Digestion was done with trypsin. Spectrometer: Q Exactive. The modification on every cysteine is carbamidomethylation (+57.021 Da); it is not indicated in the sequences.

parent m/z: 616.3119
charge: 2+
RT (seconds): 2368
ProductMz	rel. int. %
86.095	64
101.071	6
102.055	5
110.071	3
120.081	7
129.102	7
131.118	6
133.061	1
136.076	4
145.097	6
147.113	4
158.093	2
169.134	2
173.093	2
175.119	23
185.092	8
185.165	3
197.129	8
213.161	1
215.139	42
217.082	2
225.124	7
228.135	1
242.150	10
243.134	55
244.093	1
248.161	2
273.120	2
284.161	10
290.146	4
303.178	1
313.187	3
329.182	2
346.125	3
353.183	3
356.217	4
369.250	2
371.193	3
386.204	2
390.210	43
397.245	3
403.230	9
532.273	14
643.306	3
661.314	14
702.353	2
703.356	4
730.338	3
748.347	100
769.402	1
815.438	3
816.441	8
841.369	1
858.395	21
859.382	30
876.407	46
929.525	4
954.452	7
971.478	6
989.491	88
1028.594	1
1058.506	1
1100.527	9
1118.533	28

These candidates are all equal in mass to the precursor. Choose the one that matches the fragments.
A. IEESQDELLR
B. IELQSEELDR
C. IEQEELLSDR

Candidate B, IELQSEELDR.

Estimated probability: 0.99
Peak annotations:
- 175.119: y1
- 290.146: y2
- 403.230: y3
- 532.273: y4
- 661.314: y5
- 748.347: y6
- 876.407: y7
- 989.491: y8
- 1118.533: y9
- 243.134: b2
- 356.217: b3
- 158.093: y1-NH3
- 273.120: y2-NH3
- 386.204: y3-NH3
- 643.306: y5-H2O
- 730.338: y6-H2O
- 858.395: y7-H2O
- 859.382: y7-NH3
- 971.478: y8-H2O
- 1100.527: y9-H2O
- 225.124: b2-H2O
- 215.139: a2
- 217.082: internal SE
- 242.150: internal LQ
- 329.182: internal LQS
- 346.125: internal SEE
- 353.183: internal ELQ-H2O
- 371.193: internal ELQ
- 86.095: Imm-L/I
- 101.071: Imm-Q
- 102.055: Imm-E